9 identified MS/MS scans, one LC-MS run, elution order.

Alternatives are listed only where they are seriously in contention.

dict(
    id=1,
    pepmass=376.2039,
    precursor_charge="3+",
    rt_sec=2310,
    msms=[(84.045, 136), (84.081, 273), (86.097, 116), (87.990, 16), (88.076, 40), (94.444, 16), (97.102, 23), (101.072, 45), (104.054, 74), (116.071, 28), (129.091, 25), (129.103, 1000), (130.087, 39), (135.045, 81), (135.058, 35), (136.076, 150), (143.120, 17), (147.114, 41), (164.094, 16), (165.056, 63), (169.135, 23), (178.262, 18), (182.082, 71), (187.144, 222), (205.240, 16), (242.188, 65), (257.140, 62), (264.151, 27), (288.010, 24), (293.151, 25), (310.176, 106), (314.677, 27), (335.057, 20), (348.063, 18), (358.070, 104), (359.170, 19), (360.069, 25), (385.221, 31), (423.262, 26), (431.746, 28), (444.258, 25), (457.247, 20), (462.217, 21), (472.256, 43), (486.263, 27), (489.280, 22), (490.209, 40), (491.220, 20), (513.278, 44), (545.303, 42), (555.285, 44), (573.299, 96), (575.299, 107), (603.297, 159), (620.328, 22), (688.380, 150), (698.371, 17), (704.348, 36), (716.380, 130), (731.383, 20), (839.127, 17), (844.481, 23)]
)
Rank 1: TLRDSMLKY
Estimated confidence: almost certain
Mods: none
Precursor error: +4.1 ppm
Bonds covered: 6 of 8
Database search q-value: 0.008
Fragment matches: y1 = 182.082 | y2 = 310.176 | y3 = 423.262 | y8++ = 513.278 | b4 = 486.263 | b5 = 573.299 | b6 = 704.348 | y2-NH3 = 293.151 | b5-H2O = 555.285 | a2 = 187.144 | a5 = 545.303 | int. RDS = 359.170 | int. LRD = 385.221 | int. LRDS = 472.256 | int. RDSM = 490.209 | K-NH3 immonium = 84.081 | L/I immonium = 86.097 | M immonium = 104.054 | Y immonium = 136.076

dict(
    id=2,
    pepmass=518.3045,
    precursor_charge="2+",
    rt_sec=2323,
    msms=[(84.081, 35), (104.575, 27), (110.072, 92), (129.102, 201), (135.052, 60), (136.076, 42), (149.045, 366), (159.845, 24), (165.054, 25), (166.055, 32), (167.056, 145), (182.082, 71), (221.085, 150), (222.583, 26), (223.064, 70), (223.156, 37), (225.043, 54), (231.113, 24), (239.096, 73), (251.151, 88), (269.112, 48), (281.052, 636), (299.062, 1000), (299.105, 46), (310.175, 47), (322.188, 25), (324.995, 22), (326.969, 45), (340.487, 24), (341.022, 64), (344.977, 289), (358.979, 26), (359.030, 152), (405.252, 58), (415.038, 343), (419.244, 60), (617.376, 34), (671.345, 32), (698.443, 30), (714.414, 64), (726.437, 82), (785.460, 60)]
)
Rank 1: HLAPPPLKY
Estimated confidence: highly likely
Mods: none
Precursor error: +3.0 ppm
Bonds covered: 5 of 8
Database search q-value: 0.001
Fragment matches: y1 = 182.082 | y2 = 310.175 | y5 = 617.376 | y6 = 714.414 | y7 = 785.460 | b2 = 251.151 | b3 = 322.188 | b4 = 419.244 | b7 = 726.437 | y3-H2O = 405.252 | a2 = 223.156 | a7 = 698.443 | K-NH3 immonium = 84.081 | H immonium = 110.072 | Y immonium = 136.076

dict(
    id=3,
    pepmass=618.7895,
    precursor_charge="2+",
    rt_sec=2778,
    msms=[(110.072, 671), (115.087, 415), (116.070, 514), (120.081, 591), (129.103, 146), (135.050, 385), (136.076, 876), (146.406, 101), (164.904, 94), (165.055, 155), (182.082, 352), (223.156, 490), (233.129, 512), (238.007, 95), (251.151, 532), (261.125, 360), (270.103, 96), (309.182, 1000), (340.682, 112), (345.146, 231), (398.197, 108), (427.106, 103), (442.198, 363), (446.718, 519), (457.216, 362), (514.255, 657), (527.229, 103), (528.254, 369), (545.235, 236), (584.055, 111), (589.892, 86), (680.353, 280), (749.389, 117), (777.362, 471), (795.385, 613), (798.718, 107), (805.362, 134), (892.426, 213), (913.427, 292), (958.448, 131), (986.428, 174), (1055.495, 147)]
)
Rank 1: HLKWDDPYY
Estimated confidence: almost certain
Mods: none
Precursor error: +2.7 ppm
Bonds covered: 5 of 8
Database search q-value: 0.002
Fragment matches: y1 = 182.082 | y2 = 345.146 | y3 = 442.198 | y7 = 986.428 | b2 = 251.151 | b5 = 680.353 | b5++ = 340.682 | b6 = 795.385 | b6++ = 398.197 | b7 = 892.426 | b7++ = 446.718 | b8 = 1055.495 | b8++ = 528.254 | b6-H2O = 777.362 | a2 = 223.156 | int. PY-CO = 233.129 | int. PY = 261.125 | int. KWDD = 545.235 | H immonium = 110.072 | Y immonium = 136.076

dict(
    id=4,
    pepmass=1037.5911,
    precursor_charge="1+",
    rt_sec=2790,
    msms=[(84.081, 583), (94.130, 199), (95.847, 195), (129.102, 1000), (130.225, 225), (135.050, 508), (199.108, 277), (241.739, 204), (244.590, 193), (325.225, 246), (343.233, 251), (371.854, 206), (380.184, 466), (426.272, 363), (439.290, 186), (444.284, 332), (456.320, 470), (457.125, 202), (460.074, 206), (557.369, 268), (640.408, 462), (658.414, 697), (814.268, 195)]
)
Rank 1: TLKLTTPTY
Estimated confidence: almost certain
Mods: none
Precursor error: +3.2 ppm
Bonds covered: 4 of 8
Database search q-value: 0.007
Fragment matches: y3 = 380.184 | b3 = 343.233 | b4 = 456.320 | b5 = 557.369 | b6 = 658.414 | b4-NH3 = 439.290 | b6-H2O = 640.408 | int. KLTT = 444.284 | K-NH3 immonium = 84.081

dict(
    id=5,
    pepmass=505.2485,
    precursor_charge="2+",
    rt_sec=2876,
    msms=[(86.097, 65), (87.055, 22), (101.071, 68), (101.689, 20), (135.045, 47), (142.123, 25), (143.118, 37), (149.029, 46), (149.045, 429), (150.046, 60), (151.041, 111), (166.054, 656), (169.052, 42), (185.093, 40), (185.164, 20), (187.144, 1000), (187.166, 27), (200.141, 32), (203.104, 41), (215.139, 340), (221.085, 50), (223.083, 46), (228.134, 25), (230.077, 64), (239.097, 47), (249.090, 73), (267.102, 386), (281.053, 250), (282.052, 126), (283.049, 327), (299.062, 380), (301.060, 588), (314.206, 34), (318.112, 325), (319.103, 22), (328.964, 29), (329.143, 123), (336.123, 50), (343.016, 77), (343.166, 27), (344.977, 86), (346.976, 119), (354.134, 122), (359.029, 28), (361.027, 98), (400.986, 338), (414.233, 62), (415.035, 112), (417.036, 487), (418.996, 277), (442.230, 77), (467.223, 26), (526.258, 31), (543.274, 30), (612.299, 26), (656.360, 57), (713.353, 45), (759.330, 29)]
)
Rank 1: TLVDNISTM(ox)
Estimated confidence: almost certain
Mods: oxidation on M9
Precursor error: +2.7 ppm
Bonds covered: 6 of 8
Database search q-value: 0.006
Fragment matches: y1 = 166.054 | y2 = 267.102 | y3 = 354.134 | y4 = 467.223 | b2 = 215.139 | b3 = 314.206 | b5 = 543.274 | b6 = 656.360 | y2-CH4SO = 203.104 | y2-H2O = 249.090 | y3-H2O = 336.123 | b5-NH3 = 526.258 | a2 = 187.144 | int. LVDN = 442.230 | L/I immonium = 86.097 | N immonium = 87.055

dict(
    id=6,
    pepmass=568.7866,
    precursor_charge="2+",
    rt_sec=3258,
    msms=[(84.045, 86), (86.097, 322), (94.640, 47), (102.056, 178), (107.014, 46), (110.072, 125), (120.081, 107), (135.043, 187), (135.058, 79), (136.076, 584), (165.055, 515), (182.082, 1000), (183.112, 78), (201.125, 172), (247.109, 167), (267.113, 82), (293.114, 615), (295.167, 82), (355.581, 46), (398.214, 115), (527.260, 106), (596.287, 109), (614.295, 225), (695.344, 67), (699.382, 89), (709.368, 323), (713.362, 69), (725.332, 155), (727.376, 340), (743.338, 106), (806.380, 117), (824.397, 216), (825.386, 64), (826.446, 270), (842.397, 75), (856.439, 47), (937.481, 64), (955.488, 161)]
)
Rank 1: FLHESLVEY
Estimated confidence: almost certain
Mods: none
Precursor error: +3.2 ppm
Bonds covered: 6 of 8
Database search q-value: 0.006
Fragment matches: y1 = 182.082 | b3 = 398.214 | b4 = 527.260 | b5 = 614.295 | b6 = 727.376 | b7 = 826.446 | b8 = 955.488 | y2-H2O = 293.114 | b5-H2O = 596.287 | b6-H2O = 709.368 | b8-H2O = 937.481 | a6 = 699.382 | int. SL-H2O = 183.112 | int. SL = 201.125 | E-H2O immonium = 84.045 | L/I immonium = 86.097 | E immonium = 102.056 | H immonium = 110.072 | F immonium = 120.081 | Y immonium = 136.076

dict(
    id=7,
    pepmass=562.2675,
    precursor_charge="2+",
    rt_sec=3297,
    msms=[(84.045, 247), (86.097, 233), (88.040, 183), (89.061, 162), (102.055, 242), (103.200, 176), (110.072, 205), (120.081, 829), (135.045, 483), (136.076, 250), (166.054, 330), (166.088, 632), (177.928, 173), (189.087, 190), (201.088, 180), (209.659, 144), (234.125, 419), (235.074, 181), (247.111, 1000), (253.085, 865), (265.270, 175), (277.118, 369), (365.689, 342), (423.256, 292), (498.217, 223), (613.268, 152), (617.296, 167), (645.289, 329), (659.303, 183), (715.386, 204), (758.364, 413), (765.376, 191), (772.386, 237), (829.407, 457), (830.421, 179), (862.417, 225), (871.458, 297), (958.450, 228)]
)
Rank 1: M(ox)VNHFIAEF
Estimated confidence: almost certain
Mods: oxidation on M1
Precursor error: +3.2 ppm
Bonds covered: 6 of 8
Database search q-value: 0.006
Fragment matches: y1 = 166.088 | b2 = 247.111 | b4 = 498.217 | b5 = 645.289 | b6 = 758.364 | b7 = 829.407 | b8 = 958.450 | y2-H2O = 277.118 | int. AE = 201.088 | E-H2O immonium = 84.045 | L/I immonium = 86.097 | E immonium = 102.055 | H immonium = 110.072 | F immonium = 120.081

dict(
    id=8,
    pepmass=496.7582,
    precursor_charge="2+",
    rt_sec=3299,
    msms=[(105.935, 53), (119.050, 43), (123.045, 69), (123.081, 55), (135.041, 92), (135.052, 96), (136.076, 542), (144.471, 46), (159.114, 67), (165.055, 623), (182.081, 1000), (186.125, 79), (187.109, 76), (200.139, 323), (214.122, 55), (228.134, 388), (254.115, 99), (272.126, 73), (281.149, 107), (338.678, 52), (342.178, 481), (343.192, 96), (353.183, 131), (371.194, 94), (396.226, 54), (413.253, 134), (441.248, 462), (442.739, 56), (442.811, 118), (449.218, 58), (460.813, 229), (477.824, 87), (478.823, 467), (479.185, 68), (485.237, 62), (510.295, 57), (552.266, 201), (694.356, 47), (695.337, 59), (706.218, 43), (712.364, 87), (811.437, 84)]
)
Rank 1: NINVPSSVY
Estimated confidence: almost certain
Mods: none
Precursor error: +4.4 ppm
Bonds covered: 5 of 8
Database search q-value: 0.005
Fragment matches: y1 = 182.081 | y2 = 281.149 | y5 = 552.266 | b2 = 228.134 | b3 = 342.178 | b4 = 441.248 | b7 = 712.364 | b8 = 811.437 | b7-H2O = 694.356 | b7-NH3 = 695.337 | a2 = 200.139 | a4 = 413.253 | int. SV-CO = 159.114 | int. SV = 187.109 | int. PSS-H2O = 254.115 | int. PSS = 272.126 | int. VPSS = 371.194 | Y immonium = 136.076

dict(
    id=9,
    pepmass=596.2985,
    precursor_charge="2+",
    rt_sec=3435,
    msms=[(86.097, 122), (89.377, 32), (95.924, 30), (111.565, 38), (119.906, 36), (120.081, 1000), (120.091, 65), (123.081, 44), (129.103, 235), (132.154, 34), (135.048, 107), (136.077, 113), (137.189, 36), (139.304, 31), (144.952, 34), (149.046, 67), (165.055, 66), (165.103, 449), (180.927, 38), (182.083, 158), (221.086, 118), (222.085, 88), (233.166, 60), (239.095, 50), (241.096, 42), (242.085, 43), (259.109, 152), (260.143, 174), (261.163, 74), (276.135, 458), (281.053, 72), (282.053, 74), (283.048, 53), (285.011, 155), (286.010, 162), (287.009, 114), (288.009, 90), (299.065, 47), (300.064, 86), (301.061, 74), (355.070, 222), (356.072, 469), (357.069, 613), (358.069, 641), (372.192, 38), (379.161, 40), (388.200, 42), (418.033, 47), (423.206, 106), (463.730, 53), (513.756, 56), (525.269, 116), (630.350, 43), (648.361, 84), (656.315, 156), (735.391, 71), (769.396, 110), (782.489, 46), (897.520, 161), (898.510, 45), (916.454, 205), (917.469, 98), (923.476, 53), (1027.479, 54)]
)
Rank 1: FQFIMKQSY
Estimated confidence: almost certain
Mods: none
Precursor error: +2.5 ppm
Bonds covered: 6 of 8
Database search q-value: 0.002
Fragment matches: y1 = 182.083 | y4 = 525.269 | y5 = 656.315 | y6 = 769.396 | y7 = 916.454 | b2 = 276.135 | b3 = 423.206 | b7 = 923.476 | y3-H2O = 379.161 | y8-NH3 = 1027.479 | y8-H2O++ = 513.756 | b2-NH3 = 259.109 | L/I immonium = 86.097 | F immonium = 120.081 | Y immonium = 136.077

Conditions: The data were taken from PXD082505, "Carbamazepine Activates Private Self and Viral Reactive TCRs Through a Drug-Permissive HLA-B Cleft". The sample was obtained from Homo sapiens. The study asks whether carbamazepine changes the HLA class I peptide repertoire of risk and non-risk HLA-B alleles, as part of explaining allele- and T-cell receptor-dependent carbamazepine hypersensitivity. Monoallelic 721.221 cells expressing HLA-B*15:02, HLA-B*57:01, HLA-B*58:01 or a B*58:01 T45M/E46A mutant were cultured without drug, with carbamazepine or with abacavir. Their HLA-bound peptides were profiled by immunopeptidomics (MAPPs). Sample details: strain: 721.221 B-lymphoblastoid cell line (monoallelic HLA); material: cells; genotype: HLA-B*15:02; treatment: no drug; extract: HLA class I-bound peptides (W6/32 immunoprecipitation, acid elution). Prep note: protease digestion skipped. The fragmentation method was HCD, and the measurements were made on Orbitrap Fusion.